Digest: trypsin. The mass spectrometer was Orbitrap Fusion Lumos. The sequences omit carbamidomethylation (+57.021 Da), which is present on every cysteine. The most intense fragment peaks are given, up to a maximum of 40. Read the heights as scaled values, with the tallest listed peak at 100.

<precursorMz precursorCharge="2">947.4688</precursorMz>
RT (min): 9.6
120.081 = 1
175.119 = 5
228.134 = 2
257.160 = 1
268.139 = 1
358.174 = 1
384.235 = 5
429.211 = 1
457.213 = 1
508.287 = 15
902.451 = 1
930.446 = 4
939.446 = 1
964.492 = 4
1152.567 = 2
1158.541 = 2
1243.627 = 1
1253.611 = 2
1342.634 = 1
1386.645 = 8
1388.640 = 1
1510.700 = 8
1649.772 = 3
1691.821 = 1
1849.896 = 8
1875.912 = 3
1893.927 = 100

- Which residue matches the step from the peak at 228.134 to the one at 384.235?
  Observed 156.101, residue mass 156.101, matched to arginine (R).

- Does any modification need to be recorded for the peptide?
  The answer is no.

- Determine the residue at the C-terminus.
  Arginine, written R.

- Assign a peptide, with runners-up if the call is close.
  VQRPCTSTPMIDSFVR [near certain, 99%]

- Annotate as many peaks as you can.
  y1 (175.119); y4 (508.287); y8 (964.492); y10 (1152.567); y11 (1253.611); y13 (1510.700); b2 (228.134); b3 (384.235); b8 (930.446); b10 (1158.541); b12 (1386.645); y2-NH3 (257.160); y14-NH3 (1649.772); b8-NH3++ (457.213); a8 (902.451); precursor (1893.927); F immonium (120.081)

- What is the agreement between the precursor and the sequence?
  The deviation from the calculated m/z of 947.4691 is -0.3 ppm.

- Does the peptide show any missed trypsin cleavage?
  None.

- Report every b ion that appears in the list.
  b2, b3, b8, b10 and b12.